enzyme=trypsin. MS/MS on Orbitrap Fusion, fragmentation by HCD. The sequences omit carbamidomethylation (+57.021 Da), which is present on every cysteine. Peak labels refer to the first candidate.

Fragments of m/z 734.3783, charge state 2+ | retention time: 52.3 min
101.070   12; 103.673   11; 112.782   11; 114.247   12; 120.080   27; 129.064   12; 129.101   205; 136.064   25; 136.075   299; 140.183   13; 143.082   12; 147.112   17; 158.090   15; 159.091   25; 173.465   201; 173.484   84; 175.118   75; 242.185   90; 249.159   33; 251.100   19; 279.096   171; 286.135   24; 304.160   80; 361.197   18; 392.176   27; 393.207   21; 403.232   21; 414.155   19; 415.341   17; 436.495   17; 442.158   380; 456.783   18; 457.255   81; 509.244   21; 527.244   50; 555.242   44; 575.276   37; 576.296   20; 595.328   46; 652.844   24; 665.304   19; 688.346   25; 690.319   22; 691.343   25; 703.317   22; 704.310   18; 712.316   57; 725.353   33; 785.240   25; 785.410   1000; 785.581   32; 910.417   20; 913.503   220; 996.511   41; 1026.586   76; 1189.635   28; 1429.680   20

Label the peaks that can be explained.
175.118 y1 +R, 304.160 y2 +E, 575.276 y5 +AAE, 785.410 y7 +PI, 393.207 y7^2, 913.503 y8 +K, 457.255 y8^2, 1026.586 y9 +L, 595.328 y10^2 +Y, 652.844 y11^2 +D, 279.096 b2 +YD, 442.158 b3 +Y, 555.242 b4 +L, 158.090 y1-17, 251.100 a2, 527.244 a4, 143.082 int(AA), 242.185 int(LK), 392.176 int(DYL), 136.075 imm Y

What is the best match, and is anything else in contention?
YDYLKPIAAEER
Conf.: high, 99%

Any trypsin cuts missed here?
It has none.

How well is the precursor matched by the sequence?
Error +1.0 ppm vs. calculated m/z 734.3775.